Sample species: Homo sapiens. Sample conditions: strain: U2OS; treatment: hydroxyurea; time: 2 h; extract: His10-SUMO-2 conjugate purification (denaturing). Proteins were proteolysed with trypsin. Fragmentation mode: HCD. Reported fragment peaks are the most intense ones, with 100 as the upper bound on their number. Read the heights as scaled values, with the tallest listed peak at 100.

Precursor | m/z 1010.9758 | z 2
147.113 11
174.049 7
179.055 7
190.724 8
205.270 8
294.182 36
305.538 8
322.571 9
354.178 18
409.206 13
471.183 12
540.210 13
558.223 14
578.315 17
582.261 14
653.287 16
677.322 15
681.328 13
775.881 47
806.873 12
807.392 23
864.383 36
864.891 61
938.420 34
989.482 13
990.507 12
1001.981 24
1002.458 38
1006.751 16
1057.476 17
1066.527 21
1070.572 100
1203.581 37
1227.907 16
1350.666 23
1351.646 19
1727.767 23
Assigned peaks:
147.113	y1
294.182	y2
409.206	y3
653.287	y5
1066.527	y9
1203.581	y10
1350.666	y11
775.881	y13++
471.183	b4
558.223	b5
806.873	b14++
1727.767	b15
864.383	b15++
540.210	b5-H2O
938.420	b8-NH3
1351.646	b12-NH3
1001.981	precursor-H2O++
1002.458	precursor-NH3++
864.891	b15++ iso1
Leading candidate: [-17.0265]-QPFDSIFHSVRAEDDFK (prob. 99%)
Calculated mass: 2019.9327 Da | Precursor error: +2.2 ppm | Backbone bonds with an ion: 9 of 16 | Protein match: E3 ubiquitin-protein ligase Topors (TOPORS, Q9NS56) | Residues: 143-159 | Neutral mass: 2019.937 Da